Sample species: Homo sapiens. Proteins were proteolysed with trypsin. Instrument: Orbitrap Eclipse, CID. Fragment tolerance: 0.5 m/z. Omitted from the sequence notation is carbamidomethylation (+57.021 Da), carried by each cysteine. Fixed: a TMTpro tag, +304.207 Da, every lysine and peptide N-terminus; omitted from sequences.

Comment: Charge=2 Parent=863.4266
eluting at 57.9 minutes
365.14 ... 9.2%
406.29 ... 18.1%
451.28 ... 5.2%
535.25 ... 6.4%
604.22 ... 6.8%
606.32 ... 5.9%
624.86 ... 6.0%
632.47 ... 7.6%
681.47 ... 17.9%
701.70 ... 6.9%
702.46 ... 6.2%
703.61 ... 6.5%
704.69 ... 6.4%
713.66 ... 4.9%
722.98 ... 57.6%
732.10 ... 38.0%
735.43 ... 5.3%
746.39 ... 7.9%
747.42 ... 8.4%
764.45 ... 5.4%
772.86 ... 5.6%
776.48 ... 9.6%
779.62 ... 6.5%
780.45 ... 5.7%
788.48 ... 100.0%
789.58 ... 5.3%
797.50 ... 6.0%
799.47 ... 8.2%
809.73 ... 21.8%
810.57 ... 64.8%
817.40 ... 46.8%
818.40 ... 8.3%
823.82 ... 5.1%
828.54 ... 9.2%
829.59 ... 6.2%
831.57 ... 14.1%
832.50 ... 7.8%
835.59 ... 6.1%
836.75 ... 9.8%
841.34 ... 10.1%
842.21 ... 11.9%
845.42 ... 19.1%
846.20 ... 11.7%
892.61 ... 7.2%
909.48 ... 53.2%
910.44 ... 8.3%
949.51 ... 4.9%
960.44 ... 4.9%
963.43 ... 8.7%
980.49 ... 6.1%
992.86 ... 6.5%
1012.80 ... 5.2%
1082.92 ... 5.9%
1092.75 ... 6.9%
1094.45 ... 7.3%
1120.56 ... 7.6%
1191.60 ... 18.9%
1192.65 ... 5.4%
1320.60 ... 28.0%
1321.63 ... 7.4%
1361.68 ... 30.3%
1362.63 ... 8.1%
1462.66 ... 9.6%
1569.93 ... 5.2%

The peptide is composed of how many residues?
Its length is 13 residues.

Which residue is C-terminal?
Asparagine, i.e. N.

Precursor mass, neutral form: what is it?
Neutral mass: 1724.839 Da; formula: (m/z − 1.00728) × 2.

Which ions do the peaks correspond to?
y3: 365.14
b1: 406.29
y5: 535.25
y6: 606.32
b3: 632.47
b4: 746.39
y8-18: 799.47
y8: 817.40
y8 iso1: 818.40
b5: 909.48
b5 iso1: 910.44
y9-17: 963.43
y9: 980.49
y10: 1094.45
b7: 1120.56
b8: 1191.60
b8 iso1: 1192.65
y12: 1320.60
y12 iso1: 1321.63
b10: 1361.68
b10 iso1: 1362.63
b11: 1462.66

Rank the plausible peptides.
TPENYPNAGLTMN
Est. probability: 99%

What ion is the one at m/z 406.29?
m/z 406.29 is assigned as b1, that is, the first residue (T), charge 1+.

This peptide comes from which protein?
Plasminogen (PLG, P00747), residues 412 to 424.

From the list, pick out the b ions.
b1, b3, b4, b5, b7, b8, b10 and b11.